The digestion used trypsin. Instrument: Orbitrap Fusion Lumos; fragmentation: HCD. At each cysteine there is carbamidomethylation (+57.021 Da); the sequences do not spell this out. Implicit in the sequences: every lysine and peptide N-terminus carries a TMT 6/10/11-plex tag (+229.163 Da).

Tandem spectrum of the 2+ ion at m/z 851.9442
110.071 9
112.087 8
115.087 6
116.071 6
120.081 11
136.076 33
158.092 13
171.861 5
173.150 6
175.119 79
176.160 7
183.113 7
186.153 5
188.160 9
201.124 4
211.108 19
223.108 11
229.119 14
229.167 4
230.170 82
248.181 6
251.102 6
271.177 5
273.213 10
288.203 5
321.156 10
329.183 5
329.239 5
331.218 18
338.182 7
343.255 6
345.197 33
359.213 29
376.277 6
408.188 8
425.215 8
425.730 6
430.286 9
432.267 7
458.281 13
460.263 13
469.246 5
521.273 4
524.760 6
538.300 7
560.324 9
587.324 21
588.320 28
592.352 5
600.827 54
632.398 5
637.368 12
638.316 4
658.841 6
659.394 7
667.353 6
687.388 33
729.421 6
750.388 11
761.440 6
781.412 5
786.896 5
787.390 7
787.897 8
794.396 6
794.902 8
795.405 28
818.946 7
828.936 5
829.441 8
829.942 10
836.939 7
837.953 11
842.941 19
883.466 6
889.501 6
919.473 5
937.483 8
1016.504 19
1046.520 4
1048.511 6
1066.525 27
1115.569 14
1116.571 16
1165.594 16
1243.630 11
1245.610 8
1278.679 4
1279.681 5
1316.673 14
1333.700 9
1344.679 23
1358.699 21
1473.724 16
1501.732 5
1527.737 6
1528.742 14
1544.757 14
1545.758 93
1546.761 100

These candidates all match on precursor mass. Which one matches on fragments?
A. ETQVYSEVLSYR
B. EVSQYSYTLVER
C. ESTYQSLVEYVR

A, ETQVYSEVLSYR. In terms of matched b and y ions, the counts are 17 for A, 6 for B and 4 for C.

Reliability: 99%
Matched peaks: 230.170 = tag ion, 175.119 = y1+, 136.076 = Y immonium, 687.388 = b4+, 359.213 = b1+, 588.320 = b3+, 1066.525 = b7+, 1344.679 = y11+, 842.941 = parent-H2O++, 1016.504 = y8+, 331.218 = a1+, 1116.571 = y9+ isotope, 1165.594 = b8+, 1115.569 = y9+, 158.092 = y1-NH3+, 460.263 = b2+, 637.368 = y5+, 1243.630 = y10+, 321.156 = y2-NH3+, 560.324 = a3+, 937.483 = b6+, 112.087 = R-NH3 immonium, 425.215 = y3+, 408.188 = y3-NH3+, 659.394 = a4+, 432.267 = a2+, 538.300 = y4+, 338.182 = y2+, 1048.511 = b7-H2O+, 1279.681 = b9+ isotope, 919.473 = b6-H2O+, 329.183 = internal TQV, 521.273 = y4-NH3+, 1278.679 = b9+